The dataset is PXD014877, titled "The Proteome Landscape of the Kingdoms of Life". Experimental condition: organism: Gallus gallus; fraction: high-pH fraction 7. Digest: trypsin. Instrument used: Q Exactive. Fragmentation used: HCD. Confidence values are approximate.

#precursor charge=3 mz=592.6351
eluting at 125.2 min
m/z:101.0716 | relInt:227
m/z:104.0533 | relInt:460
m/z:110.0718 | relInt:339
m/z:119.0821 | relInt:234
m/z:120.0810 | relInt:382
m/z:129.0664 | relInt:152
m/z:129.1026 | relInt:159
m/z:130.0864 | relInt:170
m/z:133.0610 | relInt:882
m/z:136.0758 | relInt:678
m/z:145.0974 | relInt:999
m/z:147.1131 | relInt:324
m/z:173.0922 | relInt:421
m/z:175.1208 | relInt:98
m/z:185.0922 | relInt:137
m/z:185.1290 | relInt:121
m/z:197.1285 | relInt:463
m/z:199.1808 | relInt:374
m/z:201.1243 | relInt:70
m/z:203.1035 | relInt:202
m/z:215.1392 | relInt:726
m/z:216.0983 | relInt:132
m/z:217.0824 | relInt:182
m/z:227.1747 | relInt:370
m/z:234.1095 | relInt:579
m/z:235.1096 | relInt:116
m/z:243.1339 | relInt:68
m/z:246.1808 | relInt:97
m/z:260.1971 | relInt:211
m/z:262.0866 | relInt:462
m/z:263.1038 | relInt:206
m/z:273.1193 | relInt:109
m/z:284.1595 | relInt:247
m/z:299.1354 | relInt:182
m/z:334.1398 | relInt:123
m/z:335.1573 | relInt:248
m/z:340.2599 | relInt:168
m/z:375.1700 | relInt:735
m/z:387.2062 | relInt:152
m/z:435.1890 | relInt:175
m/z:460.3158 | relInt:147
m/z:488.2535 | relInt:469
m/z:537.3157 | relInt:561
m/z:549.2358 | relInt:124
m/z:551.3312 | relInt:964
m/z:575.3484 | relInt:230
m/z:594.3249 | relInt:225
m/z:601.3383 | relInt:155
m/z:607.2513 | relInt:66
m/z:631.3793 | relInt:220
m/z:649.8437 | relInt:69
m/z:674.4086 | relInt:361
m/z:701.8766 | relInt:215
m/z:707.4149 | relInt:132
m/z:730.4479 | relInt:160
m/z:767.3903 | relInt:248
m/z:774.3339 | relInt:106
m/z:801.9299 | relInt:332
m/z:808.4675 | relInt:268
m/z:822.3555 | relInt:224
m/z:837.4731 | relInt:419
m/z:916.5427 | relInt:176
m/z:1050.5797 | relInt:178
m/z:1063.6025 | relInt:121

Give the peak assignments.
147.11	y(1) +K
260.20	y(2) +L
460.32	y(4) +SL
674.41	y(6) +VD
837.47	y(7) +Y
1050.58	y(9) +NV
594.32	y(10)^2+ +H
701.88	y(12)^2+ +SQ
767.39	y(13)^2+ +M
243.13	b(2) +EI
129.10	y(1)-H2O
130.09	y(1)-NH3
649.84	y(11)-NH3^2+
822.36	b(7)-H2O
215.14	a(2)
101.07	imm Q
104.05	imm M
110.07	imm H
136.08	imm Y

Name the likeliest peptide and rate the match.
1. EIMSQHNVYVDSLLK (prob. 90%)

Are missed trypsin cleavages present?
Missed sites: 0.

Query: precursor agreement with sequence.
Theoretical m/z = 592.6381, thus error = -5.0 ppm.